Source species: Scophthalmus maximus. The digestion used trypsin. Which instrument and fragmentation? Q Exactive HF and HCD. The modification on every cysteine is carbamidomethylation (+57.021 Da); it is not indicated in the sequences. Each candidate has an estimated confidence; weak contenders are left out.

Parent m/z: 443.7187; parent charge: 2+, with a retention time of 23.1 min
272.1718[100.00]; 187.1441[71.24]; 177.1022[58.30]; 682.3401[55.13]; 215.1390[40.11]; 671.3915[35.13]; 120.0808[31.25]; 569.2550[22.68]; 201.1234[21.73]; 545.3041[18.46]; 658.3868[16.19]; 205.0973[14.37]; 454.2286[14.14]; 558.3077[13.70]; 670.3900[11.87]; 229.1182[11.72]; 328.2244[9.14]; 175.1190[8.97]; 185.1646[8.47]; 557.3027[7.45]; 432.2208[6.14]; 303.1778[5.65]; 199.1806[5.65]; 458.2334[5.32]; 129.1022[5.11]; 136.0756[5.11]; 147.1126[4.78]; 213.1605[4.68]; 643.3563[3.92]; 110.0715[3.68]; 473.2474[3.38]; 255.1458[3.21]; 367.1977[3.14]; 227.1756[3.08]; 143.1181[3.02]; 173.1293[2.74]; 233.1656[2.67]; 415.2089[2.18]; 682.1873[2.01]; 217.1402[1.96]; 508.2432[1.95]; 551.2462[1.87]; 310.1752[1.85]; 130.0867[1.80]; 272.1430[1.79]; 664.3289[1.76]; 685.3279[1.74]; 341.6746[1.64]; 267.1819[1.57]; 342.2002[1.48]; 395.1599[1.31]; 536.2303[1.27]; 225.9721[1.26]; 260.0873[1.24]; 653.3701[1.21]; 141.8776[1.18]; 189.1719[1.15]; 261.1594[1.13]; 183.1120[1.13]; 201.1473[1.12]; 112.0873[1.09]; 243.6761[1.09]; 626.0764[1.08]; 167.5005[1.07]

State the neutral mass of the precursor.
It comes to 885.423 Da, via (m/z − 1.00728) × 2.

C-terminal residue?
The residue is lysine (K).

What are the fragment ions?
y1 147.1126
y2 310.1752
y3 367.1977
y4 454.2286
y5 569.2550
y6 682.3401
y6^2+ 341.6746
y7^2+ 415.2089
b2 205.0973
y1-H2O 129.1022
y1-NH3 130.0867
y5-H2O 551.2462
y6-H2O 664.3289
a2 177.1022
DSG internal 260.0873
immonium F 120.0808
immonium Y 136.0756

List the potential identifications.
  GFLDSGYK (0.99)
Probable co-eluting peptide: TLLVADPR/2 at m/z 442.76, with y1 175.1190, b2 215.1390, y2 272.1718, b3 328.2244, y4 458.2334, y5 557.3027, y6 670.3900